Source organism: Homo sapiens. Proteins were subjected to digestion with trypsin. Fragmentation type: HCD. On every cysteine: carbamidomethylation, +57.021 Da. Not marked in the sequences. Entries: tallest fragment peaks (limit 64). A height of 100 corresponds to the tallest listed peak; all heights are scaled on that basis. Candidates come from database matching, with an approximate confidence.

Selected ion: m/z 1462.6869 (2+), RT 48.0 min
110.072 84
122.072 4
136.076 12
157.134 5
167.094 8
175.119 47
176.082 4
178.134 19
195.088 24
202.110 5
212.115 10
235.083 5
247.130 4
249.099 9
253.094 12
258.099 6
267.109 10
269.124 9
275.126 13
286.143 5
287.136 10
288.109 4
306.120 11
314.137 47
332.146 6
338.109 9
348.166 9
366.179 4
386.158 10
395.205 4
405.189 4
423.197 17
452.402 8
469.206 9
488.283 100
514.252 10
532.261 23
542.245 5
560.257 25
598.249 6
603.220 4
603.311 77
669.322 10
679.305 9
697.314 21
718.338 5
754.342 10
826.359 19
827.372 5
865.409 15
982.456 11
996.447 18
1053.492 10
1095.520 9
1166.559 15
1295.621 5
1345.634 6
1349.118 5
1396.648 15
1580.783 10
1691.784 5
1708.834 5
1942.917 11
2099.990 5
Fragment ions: y1+ +R (175.119); y4+ +AIE (488.283); y5+ +D (603.311); y6+ +D (718.338); y7+ +F (865.409); y8+ +M (996.447); y9+ +V (1095.520); y10+ +A (1166.559); y12+ +TE (1396.648); y14+ +AL (1580.783); y15+ +Q (1708.834); y17+ +AY (1942.917); b3+ +IDH (366.179); b4+ +G (423.197); b5+ +H (560.257); b6+ +H (697.314); b7+ +E (826.359); b9+ +GV (982.456); b10+ +A (1053.492); y2-NH3+ (287.136); y15-NH3+ (1691.784); b3-H2O+ (348.166); b4-H2O+ (405.189); b5-H2O+ (542.245); b6-H2O+ (679.305); a4+ (395.205); a5+ (532.261); a6+ (669.322); internal HG-CO (167.094); internal HG (195.088); internal HH-CO (247.130); internal HE-H2O (249.099); internal DH (253.094); internal HE (267.109); internal HH (275.126); internal EGV (286.143); internal HGH (332.146); internal HGHH (469.206); imm H (110.072); imm Y (136.076)
Call: IDHGHHEGVAYQALTEAVMFDDAIER (0.99)
Modified residues: none | Formula: C127H190N36O42S | Theoretical neutral mass: 2923.3559 Da | Error: +1.1 ppm | Bond coverage: 18 of 25 | Protein: Intestinal-type alkaline phosphatase (ALPI, P09923) | Protein positions: 334-359 | Protein's organism: Homo sapiens | Neutral mass: 2923.359 Da